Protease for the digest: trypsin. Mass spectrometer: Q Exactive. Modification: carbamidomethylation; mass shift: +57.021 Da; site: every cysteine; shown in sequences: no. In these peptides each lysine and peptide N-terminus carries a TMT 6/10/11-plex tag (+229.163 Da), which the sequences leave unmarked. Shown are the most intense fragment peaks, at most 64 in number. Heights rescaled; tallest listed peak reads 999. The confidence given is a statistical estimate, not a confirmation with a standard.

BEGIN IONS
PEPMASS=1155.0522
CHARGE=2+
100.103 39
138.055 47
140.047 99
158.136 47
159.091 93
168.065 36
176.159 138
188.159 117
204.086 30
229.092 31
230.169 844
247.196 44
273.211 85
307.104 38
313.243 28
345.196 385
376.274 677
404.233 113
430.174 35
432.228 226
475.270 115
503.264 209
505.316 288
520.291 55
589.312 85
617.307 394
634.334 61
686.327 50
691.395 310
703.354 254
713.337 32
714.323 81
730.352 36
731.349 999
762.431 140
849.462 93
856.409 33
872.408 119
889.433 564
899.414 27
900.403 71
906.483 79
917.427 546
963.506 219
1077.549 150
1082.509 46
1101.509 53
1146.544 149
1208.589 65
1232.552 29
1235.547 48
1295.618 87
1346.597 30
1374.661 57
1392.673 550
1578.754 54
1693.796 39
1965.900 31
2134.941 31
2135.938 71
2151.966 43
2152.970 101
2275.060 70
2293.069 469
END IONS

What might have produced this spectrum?
DSANNWPSMNGGSAWEK (99%)

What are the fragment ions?
376.274 -> y1, 505.316 -> y2, 691.395 -> y3, 762.431 -> y4, 849.462 -> y5, 906.483 -> y6, 963.506 -> y7, 1077.549 -> y8, 1208.589 -> y9, 1295.618 -> y10, 1392.673 -> y11, 1578.754 -> y12, 345.196 -> b1, 432.228 -> b2, 503.264 -> b3, 617.307 -> b4, 731.349 -> b5, 917.427 -> b6, 1101.509 -> b8, 1232.552 -> b9, 1346.597 -> b10, 1374.661 -> y11-H2O, 713.337 -> b5-H2O, 714.323 -> b5-NH3, 899.414 -> b6-H2O, 900.403 -> b6-NH3, 404.233 -> a2, 475.270 -> a3, 589.312 -> a4, 703.354 -> a5, 889.433 -> a6, 1146.544 -> prec-NH3++, 229.092 -> internal NN, 430.174 -> internal PSMN, 159.091 -> imm(W), 230.169 -> intact tag

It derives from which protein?
Glycosyl hydrolase family 13 catalytic domain-containing protein (NEMVEDRAFT_v1g122234, A7SL23), residues 93 to 109.

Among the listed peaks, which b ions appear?
b1, b2, b3, b4, b5, b6, b8, b9 and b10.